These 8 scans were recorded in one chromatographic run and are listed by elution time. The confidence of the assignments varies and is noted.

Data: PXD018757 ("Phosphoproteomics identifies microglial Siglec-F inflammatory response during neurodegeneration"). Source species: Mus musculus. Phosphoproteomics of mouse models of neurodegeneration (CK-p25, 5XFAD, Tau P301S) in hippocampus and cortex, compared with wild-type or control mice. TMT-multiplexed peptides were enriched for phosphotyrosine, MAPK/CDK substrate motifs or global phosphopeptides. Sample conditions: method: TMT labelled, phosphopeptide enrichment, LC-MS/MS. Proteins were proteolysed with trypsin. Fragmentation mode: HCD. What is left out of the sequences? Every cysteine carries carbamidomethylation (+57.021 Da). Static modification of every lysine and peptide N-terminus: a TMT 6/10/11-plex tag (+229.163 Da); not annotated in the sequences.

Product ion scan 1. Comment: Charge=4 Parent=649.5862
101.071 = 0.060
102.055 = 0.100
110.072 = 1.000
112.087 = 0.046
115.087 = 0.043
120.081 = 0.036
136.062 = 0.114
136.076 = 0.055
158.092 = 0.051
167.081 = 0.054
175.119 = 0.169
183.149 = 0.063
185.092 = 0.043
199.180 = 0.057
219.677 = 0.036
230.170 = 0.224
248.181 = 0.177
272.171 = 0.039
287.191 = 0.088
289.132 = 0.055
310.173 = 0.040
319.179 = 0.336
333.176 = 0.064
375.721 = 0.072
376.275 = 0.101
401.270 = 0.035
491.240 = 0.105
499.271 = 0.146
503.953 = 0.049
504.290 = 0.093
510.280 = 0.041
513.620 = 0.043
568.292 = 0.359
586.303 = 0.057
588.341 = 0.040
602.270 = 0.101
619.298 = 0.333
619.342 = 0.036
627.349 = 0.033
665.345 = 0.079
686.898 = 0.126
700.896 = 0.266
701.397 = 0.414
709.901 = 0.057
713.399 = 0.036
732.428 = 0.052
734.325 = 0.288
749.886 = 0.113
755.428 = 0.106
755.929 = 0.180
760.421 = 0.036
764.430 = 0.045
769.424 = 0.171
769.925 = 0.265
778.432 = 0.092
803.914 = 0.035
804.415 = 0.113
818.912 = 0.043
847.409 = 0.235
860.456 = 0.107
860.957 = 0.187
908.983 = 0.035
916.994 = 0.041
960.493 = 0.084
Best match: GPDS[Phospho]PLLQRPQHLIDQGQMR
Reliability: 0.99
Other contenders: none
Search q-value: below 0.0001
Measured neutral mass: 2594.316 Da
Order not fixed by the main ion series: P2-D3, S4-P5, Q8-Q11, G17-M19
Annotation:
mz,ion
101.071,immonium Q
110.072,immonium H
112.087,immonium R-NH3
158.092,y1-NH3
175.119,y1
230.170,whole tag
287.191,b1
289.132,y2-NH3
491.240,y4
499.271,b3
510.280,QRPQ internal
568.292,b4-H3PO4
588.341,b9-H3PO4++
602.270,y5-NH3
619.298,y5
665.345,b5-H3PO4
700.896,b11-H3PO4++
701.397,b11-H3PO4++ 13C
734.325,y6
749.886,b11++
769.424,b12-H3PO4++
769.925,b12-H3PO4++ 13C
778.432,b6-H3PO4
803.914,y13++
847.409,y7
860.456,y14++
860.957,y14++ 13C
916.994,y15++
960.493,y8

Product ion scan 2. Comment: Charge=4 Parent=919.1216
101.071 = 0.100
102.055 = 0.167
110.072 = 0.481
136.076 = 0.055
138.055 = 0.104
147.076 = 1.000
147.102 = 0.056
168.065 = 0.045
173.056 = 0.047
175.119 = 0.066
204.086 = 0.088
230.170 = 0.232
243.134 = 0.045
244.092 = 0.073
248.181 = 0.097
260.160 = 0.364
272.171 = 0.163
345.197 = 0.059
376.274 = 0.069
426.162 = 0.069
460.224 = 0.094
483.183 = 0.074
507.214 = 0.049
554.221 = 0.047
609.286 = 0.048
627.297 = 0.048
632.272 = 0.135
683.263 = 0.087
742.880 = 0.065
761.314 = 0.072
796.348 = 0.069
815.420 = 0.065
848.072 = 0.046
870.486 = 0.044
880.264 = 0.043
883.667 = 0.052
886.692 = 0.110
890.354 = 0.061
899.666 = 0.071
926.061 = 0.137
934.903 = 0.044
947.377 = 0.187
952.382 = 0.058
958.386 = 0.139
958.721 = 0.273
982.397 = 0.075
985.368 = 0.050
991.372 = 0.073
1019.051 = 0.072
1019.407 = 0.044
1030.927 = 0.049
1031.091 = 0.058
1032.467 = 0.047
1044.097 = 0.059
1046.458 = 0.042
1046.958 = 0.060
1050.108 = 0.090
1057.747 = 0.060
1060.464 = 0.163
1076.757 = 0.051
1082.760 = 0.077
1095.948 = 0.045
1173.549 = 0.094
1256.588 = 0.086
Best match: DDGDEEGLLT[Phospho]HS[Phospho]EEELEHSQDTDAEDGALQ
Reliability: 0.50
Other contenders: DDGDEEGLLTHS[Phospho]EEELEHS[Phospho]QDTDAEDGALQ (prob. 0.15); DDGDEEGLLT[Phospho]HSEEELEHS[Phospho]QDTDAEDGALQ (prob. 0.10); DDGDEEGLLTHS[Phospho]EEELEHSQDT[Phospho]DAEDGALQ (prob. 0.05)
The doubt is over which residue is modified.
Measured neutral mass: 3672.457 Da
Annotation, assuming the first:
mz,ion
101.071,immonium Q
102.055,immonium E
110.072,immonium H
147.076,y1
173.056,DG internal
230.170,whole tag
243.134,y2-NH3
244.092,QD internal
260.160,y2
345.197,b1
460.224,b2
632.272,b4
761.314,b5
890.354,b6
947.377,b7
1030.927,b16-H3PO4++
1032.467,a8
1057.747,b25+++
1060.464,b8
1173.549,b9
1256.588,b10-H3PO4

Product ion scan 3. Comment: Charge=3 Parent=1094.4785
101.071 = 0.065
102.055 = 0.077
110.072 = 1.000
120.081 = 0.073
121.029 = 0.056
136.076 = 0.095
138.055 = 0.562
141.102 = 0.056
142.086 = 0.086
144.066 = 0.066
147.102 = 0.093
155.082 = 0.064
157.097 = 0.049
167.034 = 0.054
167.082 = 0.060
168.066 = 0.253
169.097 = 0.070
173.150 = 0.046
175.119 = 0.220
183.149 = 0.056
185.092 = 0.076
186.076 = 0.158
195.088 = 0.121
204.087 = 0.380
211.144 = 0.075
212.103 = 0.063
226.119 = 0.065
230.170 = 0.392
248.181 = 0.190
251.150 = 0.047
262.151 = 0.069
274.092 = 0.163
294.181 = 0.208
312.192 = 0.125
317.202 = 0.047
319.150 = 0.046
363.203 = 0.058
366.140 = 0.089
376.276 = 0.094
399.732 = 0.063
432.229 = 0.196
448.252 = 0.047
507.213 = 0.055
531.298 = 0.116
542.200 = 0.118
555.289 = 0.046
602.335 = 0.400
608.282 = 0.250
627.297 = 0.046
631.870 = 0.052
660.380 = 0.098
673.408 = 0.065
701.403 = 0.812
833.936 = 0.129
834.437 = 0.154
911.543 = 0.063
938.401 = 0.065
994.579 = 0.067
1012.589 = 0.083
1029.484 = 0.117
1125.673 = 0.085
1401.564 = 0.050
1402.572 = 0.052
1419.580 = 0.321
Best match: SDVAVPLTLHGYS[Phospho]DPGS[Phospho]EESGADCSVSR
Reliability: 0.85
Other contenders: SDVAVPLTLHGYS[Phospho]DPGSEES[Phospho]GADCSVSR (prob. 0.10)
The doubt is over which residue is modified.
Measured neutral mass: 3280.414 Da
Order not fixed by the main ion series: P6-L7, Y12-E19, S20-D23, S25-V26
Annotation, assuming the first:
mz,ion
102.055,immonium E
110.072,immonium H
136.076,immonium Y
155.082,PG internal
175.119,y1
183.149,PL-CO internal
195.088,HG internal
211.144,PL internal
230.170,whole tag
251.150,LH internal
262.151,y2
294.181,PLT-H2O internal
312.192,PLT internal
317.202,b1
432.229,b2
448.252,y4
531.298,b3
602.335,b4
608.282,y5
631.870,b10++
660.380,b11++
673.408,a5
701.403,b5
833.936,b14-H3PO4++
834.437,b14-H3PO4++ 13C
911.543,b7
938.401,y9
994.579,b8-H2O
1012.589,b8
1125.673,b9
1419.580,y14-H3PO4

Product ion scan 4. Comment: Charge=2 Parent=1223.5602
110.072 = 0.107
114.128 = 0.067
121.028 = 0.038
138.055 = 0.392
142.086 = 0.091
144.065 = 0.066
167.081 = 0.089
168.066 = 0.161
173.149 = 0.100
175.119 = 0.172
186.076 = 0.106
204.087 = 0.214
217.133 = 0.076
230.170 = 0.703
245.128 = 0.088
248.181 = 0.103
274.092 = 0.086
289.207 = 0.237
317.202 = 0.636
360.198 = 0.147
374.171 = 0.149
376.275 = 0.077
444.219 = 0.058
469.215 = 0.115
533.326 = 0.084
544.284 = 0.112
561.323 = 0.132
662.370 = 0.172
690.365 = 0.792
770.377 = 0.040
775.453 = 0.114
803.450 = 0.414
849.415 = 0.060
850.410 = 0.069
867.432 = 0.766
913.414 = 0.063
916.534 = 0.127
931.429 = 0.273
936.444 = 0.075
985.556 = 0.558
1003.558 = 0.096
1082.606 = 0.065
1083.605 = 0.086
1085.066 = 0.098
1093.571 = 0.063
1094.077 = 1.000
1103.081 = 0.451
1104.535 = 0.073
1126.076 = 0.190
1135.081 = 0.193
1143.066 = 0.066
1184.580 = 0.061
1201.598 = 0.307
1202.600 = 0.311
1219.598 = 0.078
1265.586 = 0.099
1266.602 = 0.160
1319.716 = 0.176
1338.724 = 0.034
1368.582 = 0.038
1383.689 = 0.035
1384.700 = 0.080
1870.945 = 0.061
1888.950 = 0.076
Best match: SPFEIIS[Phospho]PPAS[Phospho]PPEM[Oxidation]TGQR
Reliability: 0.98
Other contenders: none
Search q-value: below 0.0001
Measured neutral mass: 2445.106 Da
Order not fixed by the main ion series: P2-F3, S7-S11, P12-T16, G17-Q18
Annotation:
mz,ion
175.119,y1
230.170,whole tag
289.207,a1
317.202,b1
360.198,y3
374.171,PFE internal
444.219,y4-NH3
533.326,a3
544.284,y5-CH4SO
561.323,b3
662.370,a4
690.365,b4
770.377,y7-CH4SO
775.453,a5
803.450,b5
867.432,y8-CH4SO
913.414,y8-H2O
916.534,b6
931.429,y8
985.556,b7-H3PO4
1082.606,b8-H3PO4
1083.605,b8-H3PO4 13C
1265.586,y12-H3PO4

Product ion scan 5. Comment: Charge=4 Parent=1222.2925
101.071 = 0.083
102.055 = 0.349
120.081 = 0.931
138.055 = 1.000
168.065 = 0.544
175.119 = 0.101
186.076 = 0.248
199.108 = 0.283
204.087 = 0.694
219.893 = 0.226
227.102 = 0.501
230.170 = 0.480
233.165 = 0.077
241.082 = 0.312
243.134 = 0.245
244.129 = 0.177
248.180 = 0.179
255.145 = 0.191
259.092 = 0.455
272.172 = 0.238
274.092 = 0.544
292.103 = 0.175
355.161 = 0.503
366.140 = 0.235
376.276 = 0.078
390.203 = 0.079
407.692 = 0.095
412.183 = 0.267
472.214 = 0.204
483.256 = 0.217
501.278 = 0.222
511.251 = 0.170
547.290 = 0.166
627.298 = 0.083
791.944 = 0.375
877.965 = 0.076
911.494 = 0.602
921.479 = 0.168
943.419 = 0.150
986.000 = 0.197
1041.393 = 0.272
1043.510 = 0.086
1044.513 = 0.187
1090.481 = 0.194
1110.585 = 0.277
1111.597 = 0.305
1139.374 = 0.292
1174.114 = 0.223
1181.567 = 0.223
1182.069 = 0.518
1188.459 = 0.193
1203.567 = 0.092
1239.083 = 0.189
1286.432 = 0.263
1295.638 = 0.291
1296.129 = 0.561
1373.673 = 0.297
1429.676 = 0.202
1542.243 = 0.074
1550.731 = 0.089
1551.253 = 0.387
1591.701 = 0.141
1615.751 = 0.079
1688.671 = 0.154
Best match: TSES[Phospho]S[Phospho]EEFLEEEPEQGVIDFEDESGDKDAQPALETQPR
Reliability: 0.80
Other contenders: none
Measured neutral mass: 4885.141 Da
Annotation:
mz,ion
101.071,immonium Q
102.055,immonium E
120.081,immonium F
175.119,y1
230.170,whole tag
255.145,y2-NH3
272.172,y2
355.161,PEQ internal
390.203,EFL internal
412.183,PEQG internal
501.278,y4
511.251,PEQGV internal
547.290,b3
791.944,y12++
877.965,y14++
911.494,y8
921.479,y15++
986.000,y16++
1041.393,b7-H3PO4
1043.510,y17++
1110.585,y10
1111.597,y10 13C
1139.374,b7
1181.567,y19++
1182.069,y19++ 13C
1188.459,b8-H3PO4
1239.083,y20++
1286.432,b8
1295.638,y21++
1296.129,y21++ 13C
1373.673,y23++
1542.243,y26-NH3++
1550.731,y26++
1688.671,b12-H3PO4

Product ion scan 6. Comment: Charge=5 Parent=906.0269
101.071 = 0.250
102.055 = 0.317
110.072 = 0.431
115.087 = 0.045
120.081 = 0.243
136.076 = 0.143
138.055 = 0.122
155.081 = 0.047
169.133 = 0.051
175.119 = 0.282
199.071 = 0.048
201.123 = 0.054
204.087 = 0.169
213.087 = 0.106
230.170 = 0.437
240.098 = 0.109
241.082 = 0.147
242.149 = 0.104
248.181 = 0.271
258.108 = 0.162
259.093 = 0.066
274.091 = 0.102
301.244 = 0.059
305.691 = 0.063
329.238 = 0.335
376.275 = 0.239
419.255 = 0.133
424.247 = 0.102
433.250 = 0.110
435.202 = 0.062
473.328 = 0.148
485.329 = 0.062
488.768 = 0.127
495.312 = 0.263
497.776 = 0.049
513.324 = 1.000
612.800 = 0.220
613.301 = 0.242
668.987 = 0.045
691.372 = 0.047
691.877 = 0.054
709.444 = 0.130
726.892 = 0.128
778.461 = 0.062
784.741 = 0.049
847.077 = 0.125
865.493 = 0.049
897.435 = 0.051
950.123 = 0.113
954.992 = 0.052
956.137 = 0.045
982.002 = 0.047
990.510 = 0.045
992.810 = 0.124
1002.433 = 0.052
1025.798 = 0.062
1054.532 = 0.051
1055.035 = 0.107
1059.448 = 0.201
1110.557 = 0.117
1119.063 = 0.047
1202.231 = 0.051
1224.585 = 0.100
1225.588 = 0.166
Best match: VPSPVS[Phospho]SEDDLQEEEQLEQAIKEHLGPGSS[Phospho]QEMER
Reliability: 0.25
Other contenders: VPSPVS[Phospho]SEDDLQEEEQLEQAIKEHLGPGS[Phospho]SQEMER (prob. 0.25); VPSPVSS[Phospho]EDDLQEEEQLEQAIKEHLGPGSS[Phospho]QEMER (prob. 0.20); VPSPVSS[Phospho]EDDLQEEEQLEQAIKEHLGPGS[Phospho]SQEMER (prob. 0.15)
The doubt is over which residue is modified.
Measured neutral mass: 4525.098 Da
Annotation, assuming the first:
mz,ion
101.071,immonium Q
102.055,immonium E
110.072,immonium H
175.119,y1
230.170,whole tag
301.244,a1
329.238,b1
435.202,y3
485.329,a3
495.312,b3-H2O
513.324,b3
709.444,b5
778.461,b6-H3PO4
865.493,b7-H3PO4
954.992,y15-H3PO4++
990.510,y16-H3PO4++
1002.433,y9-H3PO4
1054.532,y17-H3PO4++
1055.035,y17-H3PO4++ 13C
1059.448,y10-H3PO4
1119.063,y18-H3PO4++
1224.585,y19++

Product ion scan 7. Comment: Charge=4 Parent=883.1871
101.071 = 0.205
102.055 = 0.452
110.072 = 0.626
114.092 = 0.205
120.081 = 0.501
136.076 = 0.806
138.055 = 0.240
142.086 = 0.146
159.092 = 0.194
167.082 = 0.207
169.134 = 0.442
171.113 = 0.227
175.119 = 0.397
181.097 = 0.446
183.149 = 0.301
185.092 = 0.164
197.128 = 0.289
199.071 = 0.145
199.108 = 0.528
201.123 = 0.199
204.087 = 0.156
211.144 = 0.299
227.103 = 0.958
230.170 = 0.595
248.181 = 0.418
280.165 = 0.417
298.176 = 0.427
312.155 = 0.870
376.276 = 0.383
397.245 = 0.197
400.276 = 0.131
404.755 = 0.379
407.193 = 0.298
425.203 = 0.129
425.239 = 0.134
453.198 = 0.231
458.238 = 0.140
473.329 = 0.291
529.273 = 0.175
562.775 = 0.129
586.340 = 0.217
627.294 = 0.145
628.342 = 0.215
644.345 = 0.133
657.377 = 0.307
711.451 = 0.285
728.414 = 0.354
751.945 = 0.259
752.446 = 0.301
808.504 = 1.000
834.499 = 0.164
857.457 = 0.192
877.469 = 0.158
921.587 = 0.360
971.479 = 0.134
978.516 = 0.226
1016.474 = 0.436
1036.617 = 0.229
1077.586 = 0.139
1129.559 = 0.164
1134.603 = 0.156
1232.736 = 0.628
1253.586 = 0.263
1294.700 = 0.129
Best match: VAGEAAET[Phospho]DS[Phospho]EPEPEPTVVPVDLPPLVVQR
Reliability: 0.45
Other contenders: VAGEAAETDS[Phospho]EPEPEPT[Phospho]VVPVDLPPLVVQR (prob. 0.25); VAGEAAET[Phospho]DSEPEPEPT[Phospho]VVPVDLPPLVVQR (prob. 0.20)
The doubt is over which residue is modified.
Measured neutral mass: 3528.719 Da
Annotation, assuming the first:
mz,ion
101.071,immonium Q
102.055,immonium E
175.119,y1
230.170,whole tag
280.165,PTV-H2O internal
298.176,PTV internal
312.155,PVD internal
397.245,PTVV internal
400.276,b2
404.755,y7++
425.203,PEPT internal
425.239,PVDL internal
453.198,EPEP internal
586.340,b4
657.377,b5
711.451,y6
728.414,b6
808.504,y7
857.457,b7
921.587,y8
1036.617,y9
1232.736,y11

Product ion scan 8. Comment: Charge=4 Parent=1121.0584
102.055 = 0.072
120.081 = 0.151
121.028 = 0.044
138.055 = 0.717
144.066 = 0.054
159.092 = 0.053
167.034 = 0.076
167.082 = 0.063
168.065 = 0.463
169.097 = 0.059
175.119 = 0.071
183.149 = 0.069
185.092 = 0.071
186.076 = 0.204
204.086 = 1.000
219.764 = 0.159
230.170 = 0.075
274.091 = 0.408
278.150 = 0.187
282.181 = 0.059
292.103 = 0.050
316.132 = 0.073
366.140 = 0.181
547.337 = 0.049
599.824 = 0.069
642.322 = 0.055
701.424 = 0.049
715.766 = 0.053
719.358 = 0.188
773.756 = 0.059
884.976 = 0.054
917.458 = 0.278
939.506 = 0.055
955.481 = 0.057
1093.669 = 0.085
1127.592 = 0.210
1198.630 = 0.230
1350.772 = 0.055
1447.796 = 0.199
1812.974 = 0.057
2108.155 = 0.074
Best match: VECTPTPIAPSMLPAFS[Phospho]PAPPTPPTS[Phospho]PPCPPVVLSAAIAR
Reliability: 0.40
Other contenders: VECTPTPIAPSMLPAFSPAPPT[Phospho]PPTS[Phospho]PPCPPVVLSAAIAR (prob. 0.20); VECTPTPIAPS[Phospho]MLPAFSPAPPTPPTS[Phospho]PPCPPVVLSAAIAR (prob. 0.10); VECTPTPIAPSMLPAFS[Phospho]PAPPT[Phospho]PPTSPPCPPVVLSAAIAR (prob. 0.05)
The doubt is over which residue is modified.
Measured neutral mass: 4480.204 Da
Annotation, assuming the first:
mz,ion
102.055,immonium E
120.081,immonium F
175.119,y1
230.170,whole tag
282.181,PIA internal
316.132,PSM internal
547.337,y11++
701.424,y7
719.358,b4
917.458,b6
955.481,y18++
1093.669,y11
1127.592,b8
1198.630,b9
1447.796,y14